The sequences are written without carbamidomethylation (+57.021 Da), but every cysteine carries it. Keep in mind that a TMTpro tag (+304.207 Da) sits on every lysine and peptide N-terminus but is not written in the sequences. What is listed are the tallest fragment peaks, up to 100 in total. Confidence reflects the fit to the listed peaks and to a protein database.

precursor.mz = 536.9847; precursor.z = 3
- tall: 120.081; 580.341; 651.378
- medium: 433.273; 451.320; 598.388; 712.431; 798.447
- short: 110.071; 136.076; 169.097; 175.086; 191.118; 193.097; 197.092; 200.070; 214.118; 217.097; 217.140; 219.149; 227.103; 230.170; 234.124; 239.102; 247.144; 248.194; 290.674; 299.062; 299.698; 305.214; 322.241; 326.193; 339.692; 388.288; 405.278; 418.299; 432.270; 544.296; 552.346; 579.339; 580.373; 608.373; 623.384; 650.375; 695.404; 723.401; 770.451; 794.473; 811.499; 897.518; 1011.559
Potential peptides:
1. QFAFVNFK (prob. 99%)
PTMs: only the fixed ones | Chemical formula: C66[13C]14H119N13[15N]4O17 | Protein's organism: Homo sapiens
Labelled peaks: 120.081 F immonium; 651.378 b3; 580.341 b2; 433.273 b1; 451.320 y1; 798.447 b4; 598.388 y2; 712.431 y3; 305.214 cleaved tag; 770.451 a4; 695.404 y3-NH3; 623.384 a3; 552.346 a2; 219.149 internal FV-CO; 405.278 a1; 214.118 internal VN; 794.473 y4-NH3; 299.698 y2^2+; 897.518 b5; 247.144 internal FV; 580.373 y2-H2O; 811.499 y4; 1011.559 b6

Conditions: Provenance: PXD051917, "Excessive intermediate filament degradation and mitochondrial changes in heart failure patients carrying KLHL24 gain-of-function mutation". The analysed material came from Homo sapiens. Proteins were subjected to digestion with trypsin. The peptide ions were fragmented by HCD; the mass spectrometer was Orbitrap Exploris 480.